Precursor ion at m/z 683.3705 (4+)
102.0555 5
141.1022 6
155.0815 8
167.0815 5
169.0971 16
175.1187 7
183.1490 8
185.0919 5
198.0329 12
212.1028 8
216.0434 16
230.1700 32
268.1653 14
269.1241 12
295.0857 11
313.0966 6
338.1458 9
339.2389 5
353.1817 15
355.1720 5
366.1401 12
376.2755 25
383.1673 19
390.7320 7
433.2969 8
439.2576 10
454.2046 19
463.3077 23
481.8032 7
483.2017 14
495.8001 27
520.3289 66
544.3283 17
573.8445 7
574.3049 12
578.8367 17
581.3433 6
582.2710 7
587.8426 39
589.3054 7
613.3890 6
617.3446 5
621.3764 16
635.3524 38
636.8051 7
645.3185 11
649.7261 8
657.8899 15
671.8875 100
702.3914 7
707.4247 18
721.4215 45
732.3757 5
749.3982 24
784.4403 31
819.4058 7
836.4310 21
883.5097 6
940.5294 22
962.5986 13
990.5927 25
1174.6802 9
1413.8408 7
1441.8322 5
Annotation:
b11++	671.8875
y3	520.3289
b12++	721.4215
b9++	587.8426
cleaved tag	230.1700
b7++	495.8001
y1	376.2755
b7	990.5927
y2	463.3077
int. PGGGNA	454.2046
int. PGGGN	383.1673
b9-H2O++	578.8367
b8++	544.3283
int. PA	169.0971
int. PSPA	353.1817
int. PAV	268.1653
a7	962.5986
int. PGGG	269.1241
b6++	439.2576
b9	1174.6802
int. PG	155.0815
int. PGG	212.1028
b5++	390.7320
a12	1413.8408
int. PA-CO	141.1022
int. PS-H2O	167.0815
y4-NH3	617.3446
int. PS	185.0919
imm E	102.0555
b12	1441.8322
Possible sequences:
* (+229.16)-RPAEPPLPSPAVPGGGNASNNGSK(+229.16) at M+1 [probable]
Calculated monoisotopic mass: 2728.4662 Da; Bond coverage: 10 of 23; Measured neutral mass: 2729.453 Da (M+1 peak); Residues the ladder does not order: R1-P5, P10-A11, P13-N21

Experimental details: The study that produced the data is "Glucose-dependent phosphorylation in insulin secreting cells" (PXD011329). The sample comes from Rattus norvegicus. Conditions of this sample: strain: INS-1E; material: cell lysate; medium: Krebs-Ringer bicarbonate HEPES buffer; extract: TiO2 phosphopeptide-enriched; multiplexed conditions: high glucose 16.7 mM and low glucose 2.5 mM at 5, 30 and 60 min. Proteolytic enzyme: trypsin. Acquired on LTQ Orbitrap Elite.